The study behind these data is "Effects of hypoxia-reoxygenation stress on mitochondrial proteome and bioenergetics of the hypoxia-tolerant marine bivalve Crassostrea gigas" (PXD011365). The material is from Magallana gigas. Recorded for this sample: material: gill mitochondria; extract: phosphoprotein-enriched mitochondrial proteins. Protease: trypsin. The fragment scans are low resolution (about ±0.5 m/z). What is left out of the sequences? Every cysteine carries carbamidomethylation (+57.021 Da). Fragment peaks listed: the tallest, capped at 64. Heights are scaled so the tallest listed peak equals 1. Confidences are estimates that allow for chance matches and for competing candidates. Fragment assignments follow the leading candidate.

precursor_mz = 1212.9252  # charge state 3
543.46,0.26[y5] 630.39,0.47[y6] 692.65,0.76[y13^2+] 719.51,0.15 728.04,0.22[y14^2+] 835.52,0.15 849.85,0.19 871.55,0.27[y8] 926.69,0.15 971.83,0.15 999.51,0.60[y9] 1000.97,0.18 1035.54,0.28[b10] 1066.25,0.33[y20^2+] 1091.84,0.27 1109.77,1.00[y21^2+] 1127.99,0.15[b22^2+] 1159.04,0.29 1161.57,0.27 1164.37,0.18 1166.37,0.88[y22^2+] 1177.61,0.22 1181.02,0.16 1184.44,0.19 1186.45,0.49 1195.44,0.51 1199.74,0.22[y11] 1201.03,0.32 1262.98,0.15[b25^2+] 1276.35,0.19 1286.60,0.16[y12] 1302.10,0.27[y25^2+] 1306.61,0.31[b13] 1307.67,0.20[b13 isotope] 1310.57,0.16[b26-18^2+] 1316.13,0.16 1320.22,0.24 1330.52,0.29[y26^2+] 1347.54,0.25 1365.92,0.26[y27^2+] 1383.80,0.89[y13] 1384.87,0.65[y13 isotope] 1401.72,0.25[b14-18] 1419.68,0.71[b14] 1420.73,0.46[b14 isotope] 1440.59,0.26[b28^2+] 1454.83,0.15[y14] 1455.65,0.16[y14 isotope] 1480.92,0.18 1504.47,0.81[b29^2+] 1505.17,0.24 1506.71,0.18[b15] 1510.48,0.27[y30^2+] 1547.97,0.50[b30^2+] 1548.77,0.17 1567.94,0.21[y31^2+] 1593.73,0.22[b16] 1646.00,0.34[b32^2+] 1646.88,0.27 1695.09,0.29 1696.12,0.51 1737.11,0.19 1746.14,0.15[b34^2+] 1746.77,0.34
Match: LFELDSDSAGGDVLSSSQMQDAPSSLQLQSPVVTK
Match probability: 99%
Modifications: none | Monoisotopic mass: 3635.7513 Da | Precursor error: +0.7 ppm | Matched intensity: 66% | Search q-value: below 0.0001